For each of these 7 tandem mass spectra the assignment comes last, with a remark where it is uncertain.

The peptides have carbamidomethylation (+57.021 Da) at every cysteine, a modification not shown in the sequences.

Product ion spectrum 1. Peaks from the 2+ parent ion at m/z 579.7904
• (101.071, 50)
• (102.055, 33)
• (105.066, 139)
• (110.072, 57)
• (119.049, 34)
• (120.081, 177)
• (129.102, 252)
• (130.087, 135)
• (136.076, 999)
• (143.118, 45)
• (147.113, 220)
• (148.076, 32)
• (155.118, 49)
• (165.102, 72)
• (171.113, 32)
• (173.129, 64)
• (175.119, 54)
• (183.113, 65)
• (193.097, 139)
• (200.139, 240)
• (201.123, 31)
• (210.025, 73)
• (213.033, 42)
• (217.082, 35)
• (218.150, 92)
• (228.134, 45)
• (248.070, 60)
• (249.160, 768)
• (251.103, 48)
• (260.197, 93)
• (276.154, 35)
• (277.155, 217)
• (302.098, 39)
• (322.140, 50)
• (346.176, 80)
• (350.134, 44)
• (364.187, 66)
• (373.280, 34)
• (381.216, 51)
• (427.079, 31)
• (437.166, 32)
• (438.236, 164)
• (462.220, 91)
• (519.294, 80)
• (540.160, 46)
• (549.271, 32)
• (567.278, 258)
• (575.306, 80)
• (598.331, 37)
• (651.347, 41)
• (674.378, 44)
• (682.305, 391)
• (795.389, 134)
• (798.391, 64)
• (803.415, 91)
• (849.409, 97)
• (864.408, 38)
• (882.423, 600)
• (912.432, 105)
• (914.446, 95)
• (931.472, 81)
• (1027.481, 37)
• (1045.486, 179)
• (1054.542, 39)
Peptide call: IYSLN[Deamidated]EGYAK
Match probability: 99%
Alternative assignments: none
Mods: deamidation on N5; Chemical formula: C53H79N11O18; Theoretical neutral mass: 1157.5605 Da; Intensity explained: 67%
Fragment annotation:
• (101.071, 50) = none
• (102.055, 33) = imm. E
• (105.066, 139) = none
• (110.072, 57) = none
• (119.049, 34) = none
• (120.081, 177) = none
• (129.102, 252) = y1-H2O
• (130.087, 135) = y1-NH3
• (136.076, 999) = imm. Y
• (143.118, 45) = none
• (147.113, 220) = y1
• (148.076, 32) = none
• (155.118, 49) = none
• (165.102, 72) = none
• (171.113, 32) = none
• (173.129, 64) = none
• (175.119, 54) = none
• (183.113, 65) = none
• (193.097, 139) = none
• (200.139, 240) = y2-H2O
• (201.123, 31) = y2-NH3
• (210.025, 73) = none
• (213.033, 42) = none
• (217.082, 35) = none
• (218.150, 92) = y2
• (228.134, 45) = none
• (248.070, 60) = none
• (249.160, 768) = a2
• (251.103, 48) = internal YS
• (260.197, 93) = none
• (276.154, 35) = none
• (277.155, 217) = b2
• (302.098, 39) = internal N[Deamidated]EG
• (322.140, 50) = none
• (346.176, 80) = b3-H2O
• (350.134, 44) = internal EGY
• (364.187, 66) = b3
• (373.280, 34) = none
• (381.216, 51) = y3
• (427.079, 31) = none
• (437.166, 32) = none
• (438.236, 164) = y4
• (462.220, 91) = none
• (519.294, 80) = none
• (540.160, 46) = none
• (549.271, 32) = y5-H2O
• (567.278, 258) = y5
• (575.306, 80) = none
• (598.331, 37) = none
• (651.347, 41) = none
• (674.378, 44) = none
• (682.305, 391) = y6
• (795.389, 134) = y7
• (798.391, 64) = none
• (803.415, 91) = none
• (849.409, 97) = none
• (864.408, 38) = y8-H2O
• (882.423, 600) = y8
• (912.432, 105) = none
• (914.446, 95) = none
• (931.472, 81) = none
• (1027.481, 37) = y9-H2O
• (1045.486, 179) = y9
• (1054.542, 39) = none

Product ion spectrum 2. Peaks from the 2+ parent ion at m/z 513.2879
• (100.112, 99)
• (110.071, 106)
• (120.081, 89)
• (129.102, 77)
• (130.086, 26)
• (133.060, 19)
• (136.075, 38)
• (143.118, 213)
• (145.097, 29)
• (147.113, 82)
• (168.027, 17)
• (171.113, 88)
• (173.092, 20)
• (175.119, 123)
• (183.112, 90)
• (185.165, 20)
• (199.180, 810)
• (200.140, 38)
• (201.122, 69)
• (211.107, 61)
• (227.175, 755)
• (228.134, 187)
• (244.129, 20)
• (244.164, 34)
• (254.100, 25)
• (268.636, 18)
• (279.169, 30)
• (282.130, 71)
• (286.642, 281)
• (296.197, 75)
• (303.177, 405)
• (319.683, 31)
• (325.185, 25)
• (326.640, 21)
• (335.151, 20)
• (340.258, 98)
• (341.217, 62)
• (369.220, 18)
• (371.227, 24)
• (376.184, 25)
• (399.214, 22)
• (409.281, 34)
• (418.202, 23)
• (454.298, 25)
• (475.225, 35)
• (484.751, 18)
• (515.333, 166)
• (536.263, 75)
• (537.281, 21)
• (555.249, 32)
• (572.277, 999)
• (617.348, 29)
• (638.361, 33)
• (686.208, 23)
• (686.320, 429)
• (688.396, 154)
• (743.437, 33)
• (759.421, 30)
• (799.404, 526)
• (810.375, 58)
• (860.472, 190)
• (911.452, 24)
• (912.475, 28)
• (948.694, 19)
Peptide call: LLLNPGN[Deamidated]QR
Match probability: 95%
Alternative assignments: none
Mods: deamidation on N7; Chemical formula: C44H76N14O14; Theoretical neutral mass: 1024.5665 Da; Intensity explained: 66%
Fragment annotation:
• (100.112, 99) = none
• (110.071, 106) = none
• (120.081, 89) = none
• (129.102, 77) = none
• (130.086, 26) = none
• (133.060, 19) = none
• (136.075, 38) = none
• (143.118, 213) = none
• (145.097, 29) = none
• (147.113, 82) = none
• (168.027, 17) = none
• (171.113, 88) = none
• (173.092, 20) = none
• (175.119, 123) = y1
• (183.112, 90) = none
• (185.165, 20) = none
• (199.180, 810) = a2
• (200.140, 38) = internal LN-CO
• (201.122, 69) = none
• (211.107, 61) = none
• (227.175, 755) = b2
• (228.134, 187) = internal LN
• (244.129, 20) = none
• (244.164, 34) = none
• (254.100, 25) = none
• (268.636, 18) = none
• (279.169, 30) = none
• (282.130, 71) = none
• (286.642, 281) = y5 2+
• (296.197, 75) = none
• (303.177, 405) = y2
• (319.683, 31) = none
• (325.185, 25) = internal LNP
• (326.640, 21) = none
• (335.151, 20) = y6-NH3 2+
• (340.258, 98) = b3
• (341.217, 62) = internal LLN
• (369.220, 18) = none
• (371.227, 24) = none
• (376.184, 25) = none
• (399.214, 22) = none
• (409.281, 34) = none
• (418.202, 23) = y3
• (454.298, 25) = b4
• (475.225, 35) = y4
• (484.751, 18) = none
• (515.333, 166) = none
• (536.263, 75) = none
• (537.281, 21) = none
• (555.249, 32) = y5-NH3
• (572.277, 999) = y5
• (617.348, 29) = none
• (638.361, 33) = none
• (686.208, 23) = none
• (686.320, 429) = y6
• (688.396, 154) = none
• (743.437, 33) = none
• (759.421, 30) = none
• (799.404, 526) = y7
• (810.375, 58) = none
• (860.472, 190) = none
• (911.452, 24) = none
• (912.475, 28) = none
• (948.694, 19) = none

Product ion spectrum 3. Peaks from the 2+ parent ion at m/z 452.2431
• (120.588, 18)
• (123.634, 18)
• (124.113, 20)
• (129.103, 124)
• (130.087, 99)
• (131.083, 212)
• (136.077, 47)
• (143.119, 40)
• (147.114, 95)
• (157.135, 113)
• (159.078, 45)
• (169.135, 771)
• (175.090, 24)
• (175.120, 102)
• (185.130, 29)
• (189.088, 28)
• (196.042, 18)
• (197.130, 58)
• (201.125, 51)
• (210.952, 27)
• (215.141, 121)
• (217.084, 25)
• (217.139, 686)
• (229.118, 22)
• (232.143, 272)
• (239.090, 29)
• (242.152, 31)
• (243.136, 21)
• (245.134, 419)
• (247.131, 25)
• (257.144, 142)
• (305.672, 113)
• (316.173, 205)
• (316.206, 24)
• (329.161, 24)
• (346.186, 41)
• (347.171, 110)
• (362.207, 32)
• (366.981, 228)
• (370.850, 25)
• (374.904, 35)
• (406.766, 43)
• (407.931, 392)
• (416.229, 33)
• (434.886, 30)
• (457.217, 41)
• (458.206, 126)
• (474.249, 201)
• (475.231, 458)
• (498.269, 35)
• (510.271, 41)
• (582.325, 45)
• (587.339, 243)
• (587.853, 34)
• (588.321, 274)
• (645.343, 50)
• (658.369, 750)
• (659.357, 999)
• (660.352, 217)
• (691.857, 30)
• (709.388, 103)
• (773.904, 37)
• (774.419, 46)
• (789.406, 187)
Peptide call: LMAIQN[Deamidated]GR
Match probability: 85%
Alternative assignments: LMAIQ[Deamidated]NGR [15%]
Positional isomers that this scan does not fully resolve.
Mods: deamidation on N6; Chemical formula: C37H66N12O12S; Theoretical neutral mass: 902.4644 Da; Intensity explained: 43%
Fragment annotation for the leading candidate:
• (120.588, 18) = none
• (123.634, 18) = none
• (124.113, 20) = none
• (129.103, 124) = none
• (130.087, 99) = none
• (131.083, 212) = none
• (136.077, 47) = none
• (143.119, 40) = none
• (147.114, 95) = none
• (157.135, 113) = internal AI-CO
• (159.078, 45) = none
• (169.135, 771) = none
• (175.090, 24) = none
• (175.120, 102) = y1
• (185.130, 29) = internal AI
• (189.088, 28) = none
• (196.042, 18) = none
• (197.130, 58) = none
• (201.125, 51) = none
• (210.952, 27) = none
• (215.141, 121) = none
• (217.084, 25) = none
• (217.139, 686) = a2
• (229.118, 22) = none
• (232.143, 272) = y2
• (239.090, 29) = none
• (242.152, 31) = internal IQ
• (243.136, 21) = none
• (245.134, 419) = b2
• (247.131, 25) = none
• (257.144, 142) = none
• (305.672, 113) = none
• (316.173, 205) = b3
• (316.206, 24) = none
• (329.161, 24) = y3-H2O
• (346.186, 41) = none
• (347.171, 110) = y3
• (362.207, 32) = none
• (366.981, 228) = none
• (370.850, 25) = none
• (374.904, 35) = none
• (406.766, 43) = none
• (407.931, 392) = none
• (416.229, 33) = none
• (434.886, 30) = none
• (457.217, 41) = y4-H2O
• (458.206, 126) = y4-NH3
• (474.249, 201) = none
• (475.231, 458) = y4
• (498.269, 35) = none
• (510.271, 41) = none
• (582.325, 45) = none
• (587.339, 243) = none
• (587.853, 34) = none
• (588.321, 274) = y5
• (645.343, 50) = none
• (658.369, 750) = none
• (659.357, 999) = y6
• (660.352, 217) = none
• (691.857, 30) = none
• (709.388, 103) = none
• (773.904, 37) = none
• (774.419, 46) = none
• (789.406, 187) = none

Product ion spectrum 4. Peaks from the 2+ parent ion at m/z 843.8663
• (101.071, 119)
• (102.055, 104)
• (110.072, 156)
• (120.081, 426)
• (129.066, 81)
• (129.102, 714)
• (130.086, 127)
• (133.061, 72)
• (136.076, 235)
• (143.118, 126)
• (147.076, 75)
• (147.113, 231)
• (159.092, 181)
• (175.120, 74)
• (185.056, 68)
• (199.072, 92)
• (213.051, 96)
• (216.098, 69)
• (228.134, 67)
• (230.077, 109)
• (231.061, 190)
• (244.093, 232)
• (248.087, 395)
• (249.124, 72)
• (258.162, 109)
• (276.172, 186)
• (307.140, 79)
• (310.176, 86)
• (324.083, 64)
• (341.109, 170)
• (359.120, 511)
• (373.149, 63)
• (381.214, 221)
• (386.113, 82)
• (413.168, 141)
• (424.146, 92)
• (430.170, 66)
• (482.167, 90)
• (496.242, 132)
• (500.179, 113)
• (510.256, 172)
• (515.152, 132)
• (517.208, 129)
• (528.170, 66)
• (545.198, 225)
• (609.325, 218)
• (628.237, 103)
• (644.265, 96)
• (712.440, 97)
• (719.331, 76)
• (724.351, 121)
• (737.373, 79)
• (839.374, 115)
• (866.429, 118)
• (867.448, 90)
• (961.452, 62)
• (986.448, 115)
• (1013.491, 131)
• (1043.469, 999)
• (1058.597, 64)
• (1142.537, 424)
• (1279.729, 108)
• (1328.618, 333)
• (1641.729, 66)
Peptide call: DN[Deamidated]QWVGFDDVESFK
Match probability: 80%
Alternative assignments: DNQ[Deamidated]WVGFDDVESFK [10%]
Positional isomers that this scan does not fully resolve.
Fragment annotation for the leading candidate:
• (101.071, 119) = imm. Q
• (102.055, 104) = imm. E
• (110.072, 156) = none
• (120.081, 426) = imm. F
• (129.066, 81) = none
• (129.102, 714) = y1-H2O
• (130.086, 127) = y1-NH3
• (133.061, 72) = none
• (136.076, 235) = none
• (143.118, 126) = none
• (147.076, 75) = none
• (147.113, 231) = y1
• (159.092, 181) = imm. W
• (175.120, 74) = none
• (185.056, 68) = none
• (199.072, 92) = none
• (213.051, 96) = b2-H2O
• (216.098, 69) = internal N[Deamidated]Q-CO
• (228.134, 67) = none
• (230.077, 109) = none
• (231.061, 190) = b2
• (244.093, 232) = internal N[Deamidated]Q
• (248.087, 395) = none
• (249.124, 72) = none
• (258.162, 109) = none
• (276.172, 186) = y2-H2O
• (307.140, 79) = none
• (310.176, 86) = none
• (324.083, 64) = none
• (341.109, 170) = b3-H2O
• (359.120, 511) = b3
• (373.149, 63) = none
• (381.214, 221) = y3
• (386.113, 82) = none
• (413.168, 141) = none
• (424.146, 92) = none
• (430.170, 66) = internal N[Deamidated]QW
• (482.167, 90) = none
• (496.242, 132) = none
• (500.179, 113) = none
• (510.256, 172) = y4
• (515.152, 132) = none
• (517.208, 129) = a4
• (528.170, 66) = b4-NH3
• (545.198, 225) = b4
• (609.325, 218) = y5
• (628.237, 103) = none
• (644.265, 96) = b5
• (712.440, 97) = none
• (719.331, 76) = none
• (724.351, 121) = y6
• (737.373, 79) = none
• (839.374, 115) = y7
• (866.429, 118) = none
• (867.448, 90) = none
• (961.452, 62) = none
• (986.448, 115) = y8
• (1013.491, 131) = none
• (1043.469, 999) = y9
• (1058.597, 64) = none
• (1142.537, 424) = y10
• (1279.729, 108) = none
• (1328.618, 333) = y11
• (1641.729, 66) = none

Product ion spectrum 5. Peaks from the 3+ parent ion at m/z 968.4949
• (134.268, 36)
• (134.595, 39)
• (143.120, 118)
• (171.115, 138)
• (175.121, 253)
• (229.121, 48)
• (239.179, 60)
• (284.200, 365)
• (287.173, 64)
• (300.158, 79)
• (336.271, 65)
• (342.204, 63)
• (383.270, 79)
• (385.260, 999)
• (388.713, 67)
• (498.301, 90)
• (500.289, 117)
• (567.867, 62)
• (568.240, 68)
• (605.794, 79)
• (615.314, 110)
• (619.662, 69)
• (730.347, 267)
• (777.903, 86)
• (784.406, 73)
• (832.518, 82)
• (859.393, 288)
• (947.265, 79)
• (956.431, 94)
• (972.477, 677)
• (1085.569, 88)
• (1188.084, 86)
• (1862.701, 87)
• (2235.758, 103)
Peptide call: AVIVEVSGQAHYTGTASFIIEDDDPLR
Match probability: 90%
Alternative assignments: none
Mods: none; Chemical formula: C128H199N33O44; Theoretical neutral mass: 2902.4349 Da; Intensity explained: 74%
Fragment annotation:
• (134.268, 36) = none
• (134.595, 39) = none
• (143.120, 118) = a2
• (171.115, 138) = b2
• (175.121, 253) = y1
• (229.121, 48) = internal VE
• (239.179, 60) = none
• (284.200, 365) = b3
• (287.173, 64) = none
• (300.158, 79) = none
• (336.271, 65) = none
• (342.204, 63) = internal IVE
• (383.270, 79) = b4
• (385.260, 999) = y3
• (388.713, 67) = none
• (498.301, 90) = none
• (500.289, 117) = y4
• (567.867, 62) = none
• (568.240, 68) = none
• (605.794, 79) = none
• (615.314, 110) = y5
• (619.662, 69) = none
• (730.347, 267) = y6
• (777.903, 86) = none
• (784.406, 73) = b16-NH3 2+
• (832.518, 82) = none
• (859.393, 288) = y7
• (947.265, 79) = none
• (956.431, 94) = none
• (972.477, 677) = y8
• (1085.569, 88) = y9
• (1188.084, 86) = y22-NH3 2+
• (1862.701, 87) = none
• (2235.758, 103) = none

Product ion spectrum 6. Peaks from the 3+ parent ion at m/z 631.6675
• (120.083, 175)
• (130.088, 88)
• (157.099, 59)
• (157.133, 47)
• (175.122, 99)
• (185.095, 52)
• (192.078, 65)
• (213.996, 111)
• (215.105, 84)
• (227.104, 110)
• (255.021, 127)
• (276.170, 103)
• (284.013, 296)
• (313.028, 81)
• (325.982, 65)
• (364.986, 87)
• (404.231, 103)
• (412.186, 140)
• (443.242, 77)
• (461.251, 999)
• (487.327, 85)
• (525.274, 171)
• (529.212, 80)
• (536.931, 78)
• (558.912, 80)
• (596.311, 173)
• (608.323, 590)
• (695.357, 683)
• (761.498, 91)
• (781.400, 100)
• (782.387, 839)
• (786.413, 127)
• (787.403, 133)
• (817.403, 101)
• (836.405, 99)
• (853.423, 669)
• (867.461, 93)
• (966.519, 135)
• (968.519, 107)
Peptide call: [Acetyl]-TTANLAVDVIASSFGQTR
Match probability: 99%
Alternative assignments: none
Mods: acetylation on the N-terminus; Chemical formula: C81H133N23O29; Theoretical neutral mass: 1891.9640 Da; Intensity explained: 71%
Fragment annotation:
• (120.083, 175) = imm. F
• (130.088, 88) = none
• (157.099, 59) = none
• (157.133, 47) = none
• (175.122, 99) = y1
• (185.095, 52) = none
• (192.078, 65) = none
• (213.996, 111) = none
• (215.105, 84) = internal VD
• (227.104, 110) = b2-H2O
• (255.021, 127) = none
• (276.170, 103) = y2
• (284.013, 296) = none
• (313.028, 81) = none
• (325.982, 65) = none
• (364.986, 87) = none
• (404.231, 103) = y3
• (412.186, 140) = b4-H2O
• (443.242, 77) = y4-H2O
• (461.251, 999) = y4
• (487.327, 85) = none
• (525.274, 171) = b5-H2O
• (529.212, 80) = none
• (536.931, 78) = none
• (558.912, 80) = none
• (596.311, 173) = b6-H2O
• (608.323, 590) = y5
• (695.357, 683) = y6
• (761.498, 91) = none
• (781.400, 100) = none
• (782.387, 839) = y7
• (786.413, 127) = none
• (787.403, 133) = none
• (817.403, 101) = none
• (836.405, 99) = y8-NH3
• (853.423, 669) = y8
• (867.461, 93) = none
• (966.519, 135) = y9
• (968.519, 107) = none

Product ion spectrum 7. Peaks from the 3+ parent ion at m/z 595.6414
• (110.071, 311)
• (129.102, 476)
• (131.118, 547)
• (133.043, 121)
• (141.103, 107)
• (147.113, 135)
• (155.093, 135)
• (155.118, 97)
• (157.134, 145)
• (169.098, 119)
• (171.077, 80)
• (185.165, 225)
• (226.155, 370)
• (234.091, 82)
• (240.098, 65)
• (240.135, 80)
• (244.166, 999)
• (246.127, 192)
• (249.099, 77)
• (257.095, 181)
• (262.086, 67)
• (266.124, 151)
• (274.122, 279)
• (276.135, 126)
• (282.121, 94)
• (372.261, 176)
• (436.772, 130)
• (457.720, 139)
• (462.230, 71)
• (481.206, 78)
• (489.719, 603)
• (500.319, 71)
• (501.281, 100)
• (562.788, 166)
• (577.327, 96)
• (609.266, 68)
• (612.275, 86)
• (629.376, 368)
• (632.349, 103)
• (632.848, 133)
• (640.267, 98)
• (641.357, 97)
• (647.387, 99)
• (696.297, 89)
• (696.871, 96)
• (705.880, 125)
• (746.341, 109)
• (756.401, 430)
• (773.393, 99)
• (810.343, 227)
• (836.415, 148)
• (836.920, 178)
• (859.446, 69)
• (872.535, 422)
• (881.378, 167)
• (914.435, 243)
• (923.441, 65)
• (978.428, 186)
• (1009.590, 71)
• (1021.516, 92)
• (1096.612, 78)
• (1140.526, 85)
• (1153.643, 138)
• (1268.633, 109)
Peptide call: LCTEQGSHPKFQKPK
Match probability: 99%
Alternative assignments: none
Mods: only the fixed ones; Chemical formula: C78H125N23O23S; Theoretical neutral mass: 1783.9039 Da; Intensity explained: 53%
Fragment annotation:
• (110.071, 311) = imm. H
• (129.102, 476) = y1-H2O
• (131.118, 547) = none
• (133.043, 121) = imm. C(cam)
• (141.103, 107) = none
• (147.113, 135) = y1
• (155.093, 135) = none
• (155.118, 97) = none
• (157.134, 145) = none
• (169.098, 119) = none
• (171.077, 80) = none
• (185.165, 225) = none
• (226.155, 370) = y2-H2O
• (234.091, 82) = none
• (240.098, 65) = none
• (240.135, 80) = none
• (244.166, 999) = y2
• (246.127, 192) = a2
• (249.099, 77) = none
• (257.095, 181) = none
• (262.086, 67) = none
• (266.124, 151) = none
• (274.122, 279) = b2
• (276.135, 126) = none
• (282.121, 94) = internal GSH
• (372.261, 176) = y3
• (436.772, 130) = y7 2+
• (457.720, 139) = none
• (462.230, 71) = none
• (481.206, 78) = none
• (489.719, 603) = none
• (500.319, 71) = y4
• (501.281, 100) = internal PKFQ
• (562.788, 166) = none
• (577.327, 96) = y10 2+
• (609.266, 68) = none
• (612.275, 86) = none
• (629.376, 368) = internal PKFQK
• (632.349, 103) = y11-H2O 2+
• (632.848, 133) = y11-NH3 2+
• (640.267, 98) = none
• (641.357, 97) = y11 2+
• (647.387, 99) = y5
• (696.297, 89) = none
• (696.871, 96) = y12-H2O 2+
• (705.880, 125) = y12 2+
• (746.341, 109) = none
• (756.401, 430) = y13 2+
• (773.393, 99) = none
• (810.343, 227) = none
• (836.415, 148) = y14 2+
• (836.920, 178) = y14 2+ iso1
• (859.446, 69) = none
• (872.535, 422) = y7
• (881.378, 167) = none
• (914.435, 243) = none
• (923.441, 65) = none
• (978.428, 186) = none
• (1009.590, 71) = y8
• (1021.516, 92) = none
• (1096.612, 78) = none
• (1140.526, 85) = none
• (1153.643, 138) = y10
• (1268.633, 109) = none

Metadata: This sample is of Homo sapiens origin. Proteins were subjected to digestion with trypsin. MS2 fragmentation method: HCD.